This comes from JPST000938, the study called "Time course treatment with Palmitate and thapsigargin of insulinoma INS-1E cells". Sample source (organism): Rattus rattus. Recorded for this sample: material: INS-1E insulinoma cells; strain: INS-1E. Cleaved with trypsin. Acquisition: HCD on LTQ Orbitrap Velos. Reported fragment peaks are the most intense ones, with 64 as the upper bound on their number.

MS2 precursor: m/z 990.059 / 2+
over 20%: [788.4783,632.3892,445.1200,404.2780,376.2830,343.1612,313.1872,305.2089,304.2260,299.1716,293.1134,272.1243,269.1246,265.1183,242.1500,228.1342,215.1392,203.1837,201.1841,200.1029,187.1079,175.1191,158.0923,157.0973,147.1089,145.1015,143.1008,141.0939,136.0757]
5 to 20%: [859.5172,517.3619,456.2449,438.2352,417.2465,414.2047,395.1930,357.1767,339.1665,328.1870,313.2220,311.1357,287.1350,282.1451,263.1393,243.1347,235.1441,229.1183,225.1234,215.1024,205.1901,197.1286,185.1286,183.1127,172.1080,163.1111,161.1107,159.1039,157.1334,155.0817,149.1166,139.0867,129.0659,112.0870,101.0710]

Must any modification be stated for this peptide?
Yes, the peptide has an iTRAQ 8-plex tag on the N-terminus.

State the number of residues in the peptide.
15 residues.

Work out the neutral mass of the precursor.
Taking the proton mass 1.00728 off the m/z and then multiplying by 2 gives 1978.103 Da.

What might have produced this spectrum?
(itraq8)-VLDVGALQAVYELER
ID confidence: secure

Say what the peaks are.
{"101.0710": "imm(Q)", "112.0870": "imm(R-NH3)", "136.0757": "imm(Y)", "158.0923": "y1-NH3", "175.1191": "y1", "228.1342": "internal VGA", "242.1500": "internal GAL", "272.1243": "internal DVG", "287.1350": "y2-NH3", "299.1716": "internal QAV", "305.2089": "cleaved tag", "313.1872": "internal ALQ", "328.1870": "internal LDV", "343.1612": "internal DVGA", "376.2830": "a1", "404.2780": "b1", "417.2465": "y3", "517.3619": "b2", "632.3892": "b3", "788.4783": "b5", "859.5172": "b6"}

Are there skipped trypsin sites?
It has none.

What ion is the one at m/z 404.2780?
m/z 404.2780 corresponds to b1, i.e. the first residue (V), charge 1+.

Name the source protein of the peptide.
DNA-directed RNA polymerase I subunit RPA1 (Polr1a, O54889, Rattus norvegicus), residues 126 to 140.